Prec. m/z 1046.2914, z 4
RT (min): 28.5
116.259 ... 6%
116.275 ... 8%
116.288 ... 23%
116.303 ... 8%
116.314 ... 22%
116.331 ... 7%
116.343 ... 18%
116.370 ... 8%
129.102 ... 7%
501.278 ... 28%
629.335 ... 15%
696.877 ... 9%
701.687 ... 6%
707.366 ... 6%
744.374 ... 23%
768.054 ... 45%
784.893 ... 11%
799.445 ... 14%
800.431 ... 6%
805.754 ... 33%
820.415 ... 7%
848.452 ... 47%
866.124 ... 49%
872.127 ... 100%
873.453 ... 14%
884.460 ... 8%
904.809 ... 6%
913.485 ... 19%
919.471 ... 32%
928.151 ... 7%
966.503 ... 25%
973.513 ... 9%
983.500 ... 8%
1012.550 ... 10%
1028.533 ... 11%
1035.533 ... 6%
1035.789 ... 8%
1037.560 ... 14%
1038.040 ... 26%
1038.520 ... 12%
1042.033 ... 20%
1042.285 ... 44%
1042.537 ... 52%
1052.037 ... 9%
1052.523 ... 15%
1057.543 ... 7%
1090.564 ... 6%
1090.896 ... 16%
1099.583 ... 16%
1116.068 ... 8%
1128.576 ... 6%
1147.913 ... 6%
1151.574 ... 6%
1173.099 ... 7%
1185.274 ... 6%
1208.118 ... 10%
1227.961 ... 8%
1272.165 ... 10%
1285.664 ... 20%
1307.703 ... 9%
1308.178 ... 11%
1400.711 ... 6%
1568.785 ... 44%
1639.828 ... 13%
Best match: HRVTNWTLLRDQTTDAGHQALKAPADWSVNGIQPAGTR (prob. 90%)
Mods: none
Chemical formula: C181H285N59O56
Calculated mass: 4181.1267 Da
Error: +2.3 ppm
Backbone bonds with an ion: 17 of 37
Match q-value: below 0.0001
Taxon: Akkermansia muciniphila
Observed mass: 4181.136 Da
Peak identities:
116.259 ... 6% "unknown"
116.275 ... 8% "unknown"
116.288 ... 23% "unknown"
116.303 ... 8% "unknown"
116.314 ... 22% "unknown"
116.331 ... 7% "unknown"
116.343 ... 18% "unknown"
116.370 ... 8% "unknown"
129.102 ... 7% "unknown"
501.278 ... 28% "y(5)"
629.335 ... 15% "y(6)"
696.877 ... 9% "b(11)^2"
701.687 ... 6% "b(18)^3"
707.366 ... 6% "unknown"
744.374 ... 23% "b(19)^3"
768.054 ... 45% "b(20)^3"
784.893 ... 11% "y(15)^2"
799.445 ... 14% "y(8)"
800.431 ... 6% "unknown"
805.754 ... 33% "b(21)^3"
820.415 ... 7% "y(16)^2"
848.452 ... 47% "b(22)^3"
866.124 ... 49% "unknown"
872.127 ... 100% "b(23)^3"
873.453 ... 14% "unknown"
884.460 ... 8% "y(17)^2"
904.809 ... 6% "unknown"
913.485 ... 19% "y(9)"
919.471 ... 32% "b(15)^2"
928.151 ... 7% "b(25)^3"
966.503 ... 25% "b(26)^3"
973.513 ... 9% "unknown"
983.500 ... 8% "b(17)^2"
1012.550 ... 10% "y(10)"
1028.533 ... 11% "b(27)^3"
1035.533 ... 6% "unknown"
1035.789 ... 8% "unknown"
1037.560 ... 14% "unknown"
1038.040 ... 26% "unknown"
1038.520 ... 12% "unknown"
1042.033 ... 20% "precursor-NH3^4"
1042.285 ... 44% "precursor-NH3^4 13C"
1042.537 ... 52% "precursor-NH3^4 13C2"
1052.037 ... 9% "b(18)^2"
1052.523 ... 15% "unknown"
1057.543 ... 7% "b(28)^3"
1090.564 ... 6% "b(29)^3"
1090.896 ... 16% "b(29)^3 13C"
1099.583 ... 16% "y(11)"
1116.068 ... 8% "b(19)^2"
1128.576 ... 6% "b(30)^3"
1147.913 ... 6% "unknown"
1151.574 ... 6% "b(20)^2"
1173.099 ... 7% "y(23)^2"
1185.274 ... 6% "b(32)^3"
1208.118 ... 10% "b(21)^2"
1227.961 ... 8% "b(33)^3"
1272.165 ... 10% "b(22)^2"
1285.664 ... 20% "y(12)"
1307.703 ... 9% "b(23)^2"
1308.178 ... 11% "unknown"
1400.711 ... 6% "y(13)"
1568.785 ... 44% "y(15)"
1639.828 ... 13% "y(16)"

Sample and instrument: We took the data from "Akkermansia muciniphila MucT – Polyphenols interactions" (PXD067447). This sample is of Akkermansia muciniphila ATCC BAA-835 origin. Conditions of this sample: strain: MucT (ATCC BAA-835); material: cells; medium: basal medium; treatment: vehicle control; time: 21 h. Digestion enzyme: trypsin. How were the spectra acquired? On Orbitrap Exploris 480, using HCD.